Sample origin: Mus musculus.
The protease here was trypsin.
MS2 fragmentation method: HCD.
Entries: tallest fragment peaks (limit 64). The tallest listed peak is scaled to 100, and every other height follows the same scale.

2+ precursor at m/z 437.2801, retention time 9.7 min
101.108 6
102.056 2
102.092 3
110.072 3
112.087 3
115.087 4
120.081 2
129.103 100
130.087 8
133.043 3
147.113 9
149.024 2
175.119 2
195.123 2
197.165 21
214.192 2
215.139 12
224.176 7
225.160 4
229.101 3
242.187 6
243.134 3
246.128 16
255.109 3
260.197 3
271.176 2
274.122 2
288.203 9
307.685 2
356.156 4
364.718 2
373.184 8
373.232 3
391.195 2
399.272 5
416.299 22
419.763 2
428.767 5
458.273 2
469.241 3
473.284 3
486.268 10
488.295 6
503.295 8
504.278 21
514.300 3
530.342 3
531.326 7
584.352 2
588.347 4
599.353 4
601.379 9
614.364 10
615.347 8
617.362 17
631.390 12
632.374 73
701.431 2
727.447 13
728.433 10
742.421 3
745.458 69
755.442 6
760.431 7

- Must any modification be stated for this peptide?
  No, nothing to report.

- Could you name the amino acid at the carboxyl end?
  Residue: lysine (K).

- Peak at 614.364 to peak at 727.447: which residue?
  Between the peaks lies a gap of 113.083, matching leucine or isoleucine (L/I), for which the residue mass is 113.084.

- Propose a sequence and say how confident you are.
  KLTDRLK, 99%

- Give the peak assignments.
  101.11 -> a1; 112.09 -> immonium R-17; 129.10 -> y1-18; 130.09 -> y1-17; 147.11 -> y1; 214.19 -> a2; 215.14 -> internal LT; 224.18 -> b2-18; 225.16 -> b2-17; 242.19 -> b2; 260.20 -> y2; 307.69 -> b5^2; 364.72 -> y6-17^2; 373.18 -> internal TDR; 373.23 -> y6^2; 399.27 -> y3-17; 416.30 -> y3; 428.77 -> precursor-17^2; 486.27 -> internal LTDR; 514.30 -> y4-17; 531.33 -> y4; 614.36 -> b5; 615.35 -> y5-17; 632.37 -> y5; 727.45 -> b6; 728.43 -> y6-17; 745.46 -> y6